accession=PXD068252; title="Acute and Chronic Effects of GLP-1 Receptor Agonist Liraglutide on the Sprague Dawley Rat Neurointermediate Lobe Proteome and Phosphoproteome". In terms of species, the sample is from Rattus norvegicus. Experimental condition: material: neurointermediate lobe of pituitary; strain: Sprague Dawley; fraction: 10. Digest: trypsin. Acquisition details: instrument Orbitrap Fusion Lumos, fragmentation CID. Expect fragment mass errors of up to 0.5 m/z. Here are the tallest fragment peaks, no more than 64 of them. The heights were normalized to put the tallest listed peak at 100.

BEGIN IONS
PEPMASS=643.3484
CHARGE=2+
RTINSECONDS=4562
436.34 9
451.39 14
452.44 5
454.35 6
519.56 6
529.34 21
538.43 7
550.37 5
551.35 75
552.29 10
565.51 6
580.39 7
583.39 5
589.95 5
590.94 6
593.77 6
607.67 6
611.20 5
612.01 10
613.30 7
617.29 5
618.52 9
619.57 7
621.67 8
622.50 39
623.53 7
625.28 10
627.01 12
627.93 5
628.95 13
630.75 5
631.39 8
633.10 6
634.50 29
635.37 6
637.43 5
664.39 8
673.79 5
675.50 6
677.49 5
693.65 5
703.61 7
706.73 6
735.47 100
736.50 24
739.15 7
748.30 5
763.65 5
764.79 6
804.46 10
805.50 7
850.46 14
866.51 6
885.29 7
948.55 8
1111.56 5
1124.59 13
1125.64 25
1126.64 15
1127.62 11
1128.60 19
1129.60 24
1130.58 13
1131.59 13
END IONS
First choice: [+304.2071]-MN[+0.9840]LGVGAYR (0.95)
Monoisotopic mass: 1284.6821 Da
Bonds covered: 6 of 8
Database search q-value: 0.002
Peak identities: 735.47 -> y(7), 551.35 -> b(2), 622.50 -> y(6), 634.50 -> precursor-H2O(2+), 736.50 -> y(7) M+1, 850.46 -> y(8), 552.29 -> b(2) M+1, 436.34 -> b(1), 948.55 -> b(7), 664.39 -> b(3), 623.53 -> y(6) M+1, 565.51 -> y(5), 1111.56 -> b(8)